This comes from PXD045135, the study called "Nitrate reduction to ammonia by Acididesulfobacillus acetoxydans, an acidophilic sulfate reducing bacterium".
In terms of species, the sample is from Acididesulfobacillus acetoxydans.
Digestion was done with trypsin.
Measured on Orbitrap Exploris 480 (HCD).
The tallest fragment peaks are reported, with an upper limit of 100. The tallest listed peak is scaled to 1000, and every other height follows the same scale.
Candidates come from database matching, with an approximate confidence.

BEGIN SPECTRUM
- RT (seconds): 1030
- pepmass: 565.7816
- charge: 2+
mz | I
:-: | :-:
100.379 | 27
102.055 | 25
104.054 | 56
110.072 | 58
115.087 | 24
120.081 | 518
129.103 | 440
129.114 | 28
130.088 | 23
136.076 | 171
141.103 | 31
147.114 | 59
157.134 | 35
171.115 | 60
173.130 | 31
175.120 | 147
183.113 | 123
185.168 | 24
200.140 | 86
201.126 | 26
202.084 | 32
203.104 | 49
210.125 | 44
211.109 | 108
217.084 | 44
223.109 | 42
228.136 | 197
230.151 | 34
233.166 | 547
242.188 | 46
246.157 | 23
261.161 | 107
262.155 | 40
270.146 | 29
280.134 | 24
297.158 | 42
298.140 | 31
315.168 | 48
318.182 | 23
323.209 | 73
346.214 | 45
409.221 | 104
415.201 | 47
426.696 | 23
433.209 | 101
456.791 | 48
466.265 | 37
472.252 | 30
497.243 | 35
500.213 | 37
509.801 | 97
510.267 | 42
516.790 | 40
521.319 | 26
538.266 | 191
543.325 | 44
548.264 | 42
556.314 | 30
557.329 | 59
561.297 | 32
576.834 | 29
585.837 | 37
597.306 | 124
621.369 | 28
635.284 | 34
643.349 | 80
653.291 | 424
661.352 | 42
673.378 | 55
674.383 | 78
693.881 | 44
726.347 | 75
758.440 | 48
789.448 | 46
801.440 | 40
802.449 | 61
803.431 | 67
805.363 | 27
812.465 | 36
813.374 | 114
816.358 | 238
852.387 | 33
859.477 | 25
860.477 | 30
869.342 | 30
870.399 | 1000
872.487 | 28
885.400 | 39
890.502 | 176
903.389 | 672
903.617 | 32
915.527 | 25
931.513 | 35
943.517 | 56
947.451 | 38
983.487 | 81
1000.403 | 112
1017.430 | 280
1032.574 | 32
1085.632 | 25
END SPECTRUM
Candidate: FLGSESYTAR
ID confidence: secure
Mods: none | Chemical formula: C50H75N13O17 | Mass error: +7.3 ppm | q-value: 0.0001 | Protein: Molybdopterin-binding domain of aldehyde dehydrogenase (DEACI_0280, A0A8S0W5A8) | Position in protein: 158-167 | Observed mass: 1129.549 Da | Residues whose order the peaks leave open: Y7-T8
Fragment matches: 175.120: y1 +R | 246.157: y2 +A | 510.267: y4 +YT | 597.306: y5 +S | 726.347: y6 +E | 813.374: y7 +S | 870.399: y8 +G | 983.487: y9 +L | 261.161: b2 +FL | 318.182: b3 +G | 885.400: b8 | 852.387: y8-H2O | 426.696: y8-H2O^2 | 233.166: a2 | 102.055: E immonium | 120.081: F immonium | 129.114: R immonium | 136.076: Y immonium
Probably co-isolated: LNSYDEFSR, 2+, precursor 565.76. Ions: 228.136: b2 | 315.168: b3 | 409.221: y3 | 538.266: y4 | 653.291: y5 | 816.358: y6 | 903.389: y7 | 1017.430: y8